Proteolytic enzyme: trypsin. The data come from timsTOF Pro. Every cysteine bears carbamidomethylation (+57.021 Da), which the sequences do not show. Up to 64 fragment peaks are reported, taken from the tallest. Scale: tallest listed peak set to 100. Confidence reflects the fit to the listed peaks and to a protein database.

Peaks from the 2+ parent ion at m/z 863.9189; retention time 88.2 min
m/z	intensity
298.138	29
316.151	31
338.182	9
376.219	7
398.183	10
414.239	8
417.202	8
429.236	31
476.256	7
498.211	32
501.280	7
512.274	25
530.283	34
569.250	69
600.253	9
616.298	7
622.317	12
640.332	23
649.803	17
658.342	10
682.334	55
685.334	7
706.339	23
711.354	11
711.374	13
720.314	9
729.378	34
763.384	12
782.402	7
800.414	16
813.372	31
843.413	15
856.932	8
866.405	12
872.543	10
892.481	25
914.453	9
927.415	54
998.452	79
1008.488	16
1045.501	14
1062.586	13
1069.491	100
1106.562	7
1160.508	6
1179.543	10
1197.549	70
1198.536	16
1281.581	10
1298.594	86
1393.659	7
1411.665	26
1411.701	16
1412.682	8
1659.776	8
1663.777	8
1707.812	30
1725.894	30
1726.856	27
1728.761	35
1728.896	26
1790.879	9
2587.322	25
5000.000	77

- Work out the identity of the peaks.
  1069.491  y9
1298.594  y11
998.452  y8
1197.549  y10
569.250  y4
682.334  y5
927.415  y7
530.283  b5
729.378  b7
498.211  y3
429.236  b4
316.151  b3
813.372  y6
298.138  b3-H2O
1411.665  y12
512.274  b5-H2O
640.332  b6-H2O
706.339  y12(2+)
649.803  y11(2+)
800.414  b8
1045.501  b10
711.374  b7-H2O
658.342  b6
1281.581  y11-NH3
338.182  y2
914.453  b9
782.402  b8-H2O
1393.659  y12-H2O

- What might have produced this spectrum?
  DSIITQAANMLACYR, probability 99%

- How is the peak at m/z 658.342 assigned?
  m/z 658.342 is labelled b6, which refers to the first 6 residues (DSIITQ), charge 1+.

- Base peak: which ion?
  Ion: y9. m/z: 1069.491. Corresponds to the last 9 residues (AANMLACYR), charge 1+.